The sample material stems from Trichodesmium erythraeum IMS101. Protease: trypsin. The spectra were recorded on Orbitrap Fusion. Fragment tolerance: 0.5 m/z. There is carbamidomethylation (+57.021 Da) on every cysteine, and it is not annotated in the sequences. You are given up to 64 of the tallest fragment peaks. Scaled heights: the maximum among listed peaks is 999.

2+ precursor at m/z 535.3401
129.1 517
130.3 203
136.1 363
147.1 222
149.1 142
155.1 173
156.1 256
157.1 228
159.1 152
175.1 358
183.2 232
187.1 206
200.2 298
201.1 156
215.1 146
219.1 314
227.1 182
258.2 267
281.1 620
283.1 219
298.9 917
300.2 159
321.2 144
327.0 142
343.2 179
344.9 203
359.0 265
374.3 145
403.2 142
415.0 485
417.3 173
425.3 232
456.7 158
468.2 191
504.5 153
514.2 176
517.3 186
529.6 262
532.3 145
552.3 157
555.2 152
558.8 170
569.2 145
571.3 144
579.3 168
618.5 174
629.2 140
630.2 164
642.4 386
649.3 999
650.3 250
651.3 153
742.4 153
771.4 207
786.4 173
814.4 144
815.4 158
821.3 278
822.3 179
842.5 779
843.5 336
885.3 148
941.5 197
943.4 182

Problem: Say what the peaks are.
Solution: y1 175.1, a2 200.2, b3-H2O 281.1, b3 298.9, y3 359.0, y5 571.3, y6 642.4, y7 771.4, y8 842.5, y8 iso1 843.5, y9 941.5

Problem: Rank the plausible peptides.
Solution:
#1 KVAEAVLAIR, probability 0.99

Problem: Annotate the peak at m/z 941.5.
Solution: The ion y9 gives the peak at m/z 941.5; it corresponds to the last 9 residues (VAEAVLAIR), charge 1+.